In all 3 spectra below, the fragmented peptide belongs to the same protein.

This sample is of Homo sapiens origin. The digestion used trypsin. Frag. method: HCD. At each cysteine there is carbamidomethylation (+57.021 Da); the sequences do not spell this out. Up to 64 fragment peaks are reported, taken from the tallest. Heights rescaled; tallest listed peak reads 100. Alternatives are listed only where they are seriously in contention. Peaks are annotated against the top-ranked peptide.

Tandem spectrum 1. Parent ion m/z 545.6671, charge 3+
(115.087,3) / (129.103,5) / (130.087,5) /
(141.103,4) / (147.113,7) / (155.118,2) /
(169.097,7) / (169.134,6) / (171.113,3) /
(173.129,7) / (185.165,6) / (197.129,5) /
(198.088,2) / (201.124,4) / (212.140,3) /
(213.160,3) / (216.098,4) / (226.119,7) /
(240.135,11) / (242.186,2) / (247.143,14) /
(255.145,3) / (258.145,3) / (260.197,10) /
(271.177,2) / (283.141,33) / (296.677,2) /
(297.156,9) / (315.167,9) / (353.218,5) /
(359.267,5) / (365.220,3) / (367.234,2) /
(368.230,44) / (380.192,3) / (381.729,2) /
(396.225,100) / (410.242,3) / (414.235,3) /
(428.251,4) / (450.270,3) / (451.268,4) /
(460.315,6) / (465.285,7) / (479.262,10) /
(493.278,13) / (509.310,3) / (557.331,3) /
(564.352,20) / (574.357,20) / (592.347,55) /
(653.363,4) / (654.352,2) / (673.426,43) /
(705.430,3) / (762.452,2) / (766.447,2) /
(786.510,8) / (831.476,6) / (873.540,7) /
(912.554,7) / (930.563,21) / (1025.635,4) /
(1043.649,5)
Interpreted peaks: 129.103 (y_1-H2O); 130.087 (y_1-NH3); 141.103 (a_2); 147.113 (y_1); 169.097 (b_2); 169.134 (internal PV-CO); 171.113 (internal GI); 173.129 (internal SL-CO); 185.165 (internal VL-CO); 197.129 (internal PV); 198.088 (internal NT-H2O); 201.124 (internal SL); 213.160 (internal VL); 216.098 (internal NT); 226.119 (b_3); 240.135 (internal LGS-H2O); 242.186 (y_2-H2O); 255.145 (a_4); 258.145 (internal LGS); 260.197 (y_2); 283.141 (b_4); 297.156 (internal VNT-H2O); 315.167 (internal VNT); 359.267 (y_3); 367.234 (internal GIPV); 368.230 (a_5); 396.225 (b_5); 414.235 (internal SLVN); 428.251 (internal LVNT); 460.315 (y_4); 465.285 (a_6); 493.278 (b_6); 557.331 (y_5-NH3); 564.352 (a_7); 574.357 (y_5); 592.347 (b_7); 673.426 (y_6); 705.430 (b_8); 762.452 (b_9); 786.510 (y_7); 831.476 (b_10-H2O); 873.540 (y_8); 912.554 (y_9-H2O); 930.563 (y_9); 1025.635 (y_10-H2O); 1043.649 (y_10)
Match: PAGGIPVLGSLVNTVLK - 0.99

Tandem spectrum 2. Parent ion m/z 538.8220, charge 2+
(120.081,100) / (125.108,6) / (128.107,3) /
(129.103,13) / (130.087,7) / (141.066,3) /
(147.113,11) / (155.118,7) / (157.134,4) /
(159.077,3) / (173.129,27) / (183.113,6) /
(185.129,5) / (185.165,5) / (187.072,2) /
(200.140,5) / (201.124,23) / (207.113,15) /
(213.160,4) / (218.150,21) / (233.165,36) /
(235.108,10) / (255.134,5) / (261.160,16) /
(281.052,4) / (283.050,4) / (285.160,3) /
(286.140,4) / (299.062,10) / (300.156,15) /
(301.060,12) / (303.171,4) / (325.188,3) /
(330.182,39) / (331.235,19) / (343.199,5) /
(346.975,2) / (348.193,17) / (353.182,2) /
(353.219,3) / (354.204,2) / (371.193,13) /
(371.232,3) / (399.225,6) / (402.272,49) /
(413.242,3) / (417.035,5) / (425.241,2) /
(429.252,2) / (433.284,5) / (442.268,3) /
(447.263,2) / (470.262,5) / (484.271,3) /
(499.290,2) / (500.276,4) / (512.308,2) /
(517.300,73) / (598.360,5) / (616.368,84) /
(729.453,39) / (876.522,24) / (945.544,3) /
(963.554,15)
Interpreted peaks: 120.081 (immonium F); 129.103 (y_1-H2O); 130.087 (y_1-NH3); 147.113 (y_1); 157.134 (internal AL-CO); 159.077 (internal N[+0.9840]A-CO); 173.129 (a_2); 183.113 (b_2-H2O); 185.129 (internal AL); 185.165 (internal LV-CO); 187.072 (internal N[+0.9840]A); 200.140 (y_2-H2O); 201.124 (b_2); 207.113 (internal SF-CO); 213.160 (internal LV); 218.150 (y_2); 233.165 (internal FL-CO); 235.108 (internal SF); 261.160 (internal FL); 286.140 (internal VN[+0.9840]A); 300.156 (internal N[+0.9840]AL); 330.182 (b_3-H2O); 331.235 (y_3); 348.193 (b_3); 371.193 (internal N[+0.9840]ALA); 399.225 (internal LVN[+0.9840]A); 402.272 (y_4); 447.263 (internal SFLV); 500.276 (y_5-NH3); 517.300 (y_5); 616.368 (y_6); 729.453 (y_7); 876.522 (y_8); 945.544 (y_9-H2O); 963.554 (y_9)
Match: LSFLVN[+0.9840]ALAK - 0.99

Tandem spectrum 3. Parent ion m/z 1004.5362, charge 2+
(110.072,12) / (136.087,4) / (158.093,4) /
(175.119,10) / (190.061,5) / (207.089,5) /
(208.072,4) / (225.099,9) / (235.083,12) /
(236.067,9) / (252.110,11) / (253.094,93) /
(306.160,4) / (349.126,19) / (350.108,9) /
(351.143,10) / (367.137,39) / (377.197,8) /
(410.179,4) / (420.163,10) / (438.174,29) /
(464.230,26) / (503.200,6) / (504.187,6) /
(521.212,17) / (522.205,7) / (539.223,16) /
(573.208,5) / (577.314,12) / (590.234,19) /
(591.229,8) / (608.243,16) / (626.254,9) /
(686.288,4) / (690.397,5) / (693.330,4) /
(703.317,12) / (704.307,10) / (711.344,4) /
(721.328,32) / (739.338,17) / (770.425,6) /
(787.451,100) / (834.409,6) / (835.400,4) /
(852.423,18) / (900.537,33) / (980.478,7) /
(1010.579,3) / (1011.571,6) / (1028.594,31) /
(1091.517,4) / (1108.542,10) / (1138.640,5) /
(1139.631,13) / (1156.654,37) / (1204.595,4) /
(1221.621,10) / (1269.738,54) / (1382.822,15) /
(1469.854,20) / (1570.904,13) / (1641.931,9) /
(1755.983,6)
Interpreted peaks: 110.072 (immonium H); 158.093 (y_1-NH3); 175.119 (y_1); 225.099 (a_2); 235.083 (b_2-H2O); 252.110 (internal HN); 253.094 (b_2); 306.160 (y_2); 349.126 (b_3-H2O); 350.108 (b_3-NH3); 367.137 (b_3); 377.197 (y_3); 410.179 (a_4); 420.163 (b_4-H2O); 438.174 (b_4); 464.230 (y_4); 521.212 (b_5-H2O); 539.223 (b_5); 577.314 (y_5); 608.243 (b_6-H2O); 626.254 (b_6); 690.397 (y_6); 711.344 (a_7); 721.328 (b_7-H2O); 739.338 (b_7); 770.425 (y_7-NH3); 787.451 (y_7); 834.409 (b_8-H2O); 835.400 (b_8-NH3); 852.423 (b_8); 900.537 (y_8); 980.478 (b_9); 1010.579 (y_9-H2O); 1011.571 (y_9-NH3); 1028.594 (y_9); 1091.517 (b_10-NH3); 1108.542 (b_10); 1138.640 (y_10-H2O); 1139.631 (y_10-NH3); 1156.654 (y_10); 1204.595 (b_11-NH3); 1221.621 (b_11); 1269.738 (y_11); 1382.822 (y_12); 1469.854 (y_13); 1570.904 (y_14); 1641.931 (y_15); 1755.983 (y_16)
Match: DHNATSILQQLPLLSAMR - 0.99

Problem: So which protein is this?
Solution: BPI fold-containing family B member 1 (BPIFB1, Q8TDL5).

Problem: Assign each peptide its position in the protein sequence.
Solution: DHNATSILQQLPLLSAMR (46-63), PAGGIPVLGSLVNTVLK (66-82), LSFLVNALAK (173-182).

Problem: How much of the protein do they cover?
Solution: Covered: 45 of 484 residues = 9%.